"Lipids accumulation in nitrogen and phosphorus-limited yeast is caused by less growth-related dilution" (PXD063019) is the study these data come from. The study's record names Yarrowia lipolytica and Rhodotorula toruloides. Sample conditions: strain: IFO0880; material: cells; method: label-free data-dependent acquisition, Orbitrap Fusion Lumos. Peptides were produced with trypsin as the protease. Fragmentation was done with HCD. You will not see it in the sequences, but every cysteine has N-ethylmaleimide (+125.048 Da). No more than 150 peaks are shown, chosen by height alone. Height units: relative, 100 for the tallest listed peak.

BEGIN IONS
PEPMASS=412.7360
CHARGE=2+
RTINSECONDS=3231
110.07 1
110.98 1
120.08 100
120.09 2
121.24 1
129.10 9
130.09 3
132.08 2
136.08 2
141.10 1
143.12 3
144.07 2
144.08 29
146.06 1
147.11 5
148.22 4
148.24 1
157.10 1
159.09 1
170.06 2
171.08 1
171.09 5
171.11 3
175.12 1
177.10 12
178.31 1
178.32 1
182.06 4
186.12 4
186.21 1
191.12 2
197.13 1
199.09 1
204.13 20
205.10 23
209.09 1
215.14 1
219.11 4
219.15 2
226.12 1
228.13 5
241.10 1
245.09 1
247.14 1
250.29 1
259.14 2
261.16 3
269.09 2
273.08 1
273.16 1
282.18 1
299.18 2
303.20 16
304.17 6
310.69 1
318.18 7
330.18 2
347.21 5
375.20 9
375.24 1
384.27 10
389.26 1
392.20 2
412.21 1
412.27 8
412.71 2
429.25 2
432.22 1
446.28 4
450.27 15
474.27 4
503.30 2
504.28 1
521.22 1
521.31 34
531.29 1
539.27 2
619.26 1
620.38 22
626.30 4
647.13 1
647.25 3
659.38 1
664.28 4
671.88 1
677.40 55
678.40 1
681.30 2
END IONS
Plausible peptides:
1. FGVAFVGK (confidence 0.99)
Molecular formula: C41H61N9O9
Intensity explained: 73%
Bond coverage: 7 of 7
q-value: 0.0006
Neutral mass: 823.457 Da
Residues the ladder does not order: none
Peak assignments: 120.08 [F immonium], 129.10 [y1-H2O], 130.09 [y1-NH3], 143.12 [int VA-CO], 147.11 [y1], 157.10 [int GV], 171.11 [int VA], 177.10 [a2], 186.12 [y2-H2O], 191.12 [int AF-CO], 204.13 [y2], 205.10 [b2], 219.11 [int AF], 219.15 [int FV-CO], 228.13 [int GVA], 247.14 [int FV], 261.16 [y5^2], 303.20 [y3], 304.17 [b3], 310.69 [y6^2], 318.18 [int VAF], 347.21 [a4], 375.20 [b4], 450.27 [y4], 504.28 [y5-NH3], 521.31 [y5], 620.38 [y6], 677.40 [y7], 678.40 [y7 13C]